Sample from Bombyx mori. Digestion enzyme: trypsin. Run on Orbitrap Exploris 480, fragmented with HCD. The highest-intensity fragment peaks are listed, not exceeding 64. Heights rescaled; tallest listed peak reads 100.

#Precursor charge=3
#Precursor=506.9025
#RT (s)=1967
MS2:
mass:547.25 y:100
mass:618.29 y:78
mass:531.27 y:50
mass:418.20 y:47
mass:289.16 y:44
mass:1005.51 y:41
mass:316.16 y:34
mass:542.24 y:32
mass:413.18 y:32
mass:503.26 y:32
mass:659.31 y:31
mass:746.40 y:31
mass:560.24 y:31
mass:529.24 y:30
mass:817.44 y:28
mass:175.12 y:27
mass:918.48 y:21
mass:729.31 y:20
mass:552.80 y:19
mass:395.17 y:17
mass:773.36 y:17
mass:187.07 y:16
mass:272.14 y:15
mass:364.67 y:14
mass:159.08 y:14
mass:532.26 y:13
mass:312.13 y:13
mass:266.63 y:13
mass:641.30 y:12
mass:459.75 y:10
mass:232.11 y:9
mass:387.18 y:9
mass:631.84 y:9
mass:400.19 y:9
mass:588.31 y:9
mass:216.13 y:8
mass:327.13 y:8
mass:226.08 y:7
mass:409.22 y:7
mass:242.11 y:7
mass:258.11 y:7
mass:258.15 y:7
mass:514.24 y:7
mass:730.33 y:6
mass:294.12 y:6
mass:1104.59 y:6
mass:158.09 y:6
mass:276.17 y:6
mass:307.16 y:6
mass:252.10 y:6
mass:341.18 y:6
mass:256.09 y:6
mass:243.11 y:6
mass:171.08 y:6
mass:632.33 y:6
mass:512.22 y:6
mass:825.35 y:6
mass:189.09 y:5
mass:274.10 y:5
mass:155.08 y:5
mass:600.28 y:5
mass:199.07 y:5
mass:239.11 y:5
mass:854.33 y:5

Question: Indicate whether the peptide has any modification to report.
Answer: No modification to report.

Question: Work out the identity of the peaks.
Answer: y1 +R at 175.12 | y2 +N at 289.16 | y3 +E at 418.20 | y4 +E at 547.25 | y5 +A at 618.29 | b3 +SSH at 312.13 | b4 +T at 413.18 | b5 +F at 560.24 | b6 +V at 659.31 | b7 +N at 773.36 | b7²⁺ at 387.18 | y1-NH3 at 158.09 | y2-NH3 at 272.14 | y3-H2O at 400.19 | y4-H2O at 529.24 | y5-H2O at 600.28 | y6-NH3 at 729.31 | y6-H2O²⁺ at 364.67 | b3-H2O at 294.12 | b4-H2O at 395.17 | b5-H2O at 542.24 | b6-H2O at 641.30 | internal HT at 239.11 | internal NQ at 243.11

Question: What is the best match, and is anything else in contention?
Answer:
* SSHTFVNQAEENR 99%
Looks chimeric with: AGESAVSTASKPQMR (3+), giving b3 at 258.11 | y4 at 531.27 | y6 at 746.40 | y7 at 817.44 | y8 at 918.48 | y9 at 1005.51 | y10 at 1104.59